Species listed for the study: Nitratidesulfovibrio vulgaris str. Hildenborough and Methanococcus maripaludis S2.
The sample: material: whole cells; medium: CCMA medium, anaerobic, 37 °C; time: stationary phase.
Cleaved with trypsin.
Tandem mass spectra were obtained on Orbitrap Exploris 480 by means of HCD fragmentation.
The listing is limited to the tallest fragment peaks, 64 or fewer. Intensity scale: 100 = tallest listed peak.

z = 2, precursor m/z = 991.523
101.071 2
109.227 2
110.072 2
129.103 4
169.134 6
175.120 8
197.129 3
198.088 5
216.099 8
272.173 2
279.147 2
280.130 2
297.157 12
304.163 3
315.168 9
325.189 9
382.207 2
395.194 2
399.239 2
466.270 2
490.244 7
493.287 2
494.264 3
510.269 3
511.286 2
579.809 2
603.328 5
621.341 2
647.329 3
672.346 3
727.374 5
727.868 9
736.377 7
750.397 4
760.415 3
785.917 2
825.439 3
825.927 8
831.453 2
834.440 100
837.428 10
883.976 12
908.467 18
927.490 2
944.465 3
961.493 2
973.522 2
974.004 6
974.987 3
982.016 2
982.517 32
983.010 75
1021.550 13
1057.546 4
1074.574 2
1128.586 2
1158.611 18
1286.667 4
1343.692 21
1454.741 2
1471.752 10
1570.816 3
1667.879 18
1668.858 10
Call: QSVPVQGQHLASFLWER (high, 99%)
Chemical formula: C90H136N26O25 | Matched intensity: 91% | Cleavages seen: 16 of 16 | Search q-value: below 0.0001 | Order not shown by the fragments: none
Fragment assignments: a1 101.07; Imm-H 110.07; internal-VP-CO 169.13; y1 175.12; internal-VP 197.13; b2-H2O 198.09; b2 216.10; b3-H2O 297.16; y2 304.16; b3 315.17; internal-PVQ 325.19; internal-PVQG 382.21; b4-NH3 395.19; y3 490.24; b5-NH3 494.26; internal-PVQGQ 510.27; b5 511.29; y9^2 579.81; y4 603.33; b6-H2O 621.34; internal-PVQGQH 647.33; y11^2 672.35; y12-H2O^2 727.37; y12-NH3^2 727.87; y12^2 736.38; y5 750.40; y13^2 785.92; y14-H2O^2 825.44; y14-NH3^2 825.93; y14^2 834.44; y6 837.43; y15^2 883.98; y7 908.47; y16^2 927.49; b9-NH3 944.47; b9 961.49; parent-H2O^2 982.52; parent-NH3^2 983.01; y8 1021.55; b10-NH3 1057.55; b10 1074.57; b11-NH3 1128.59; y9 1158.61; y10 1286.67; y11 1343.69; y12 1471.75; y13 1570.82; y14 1667.88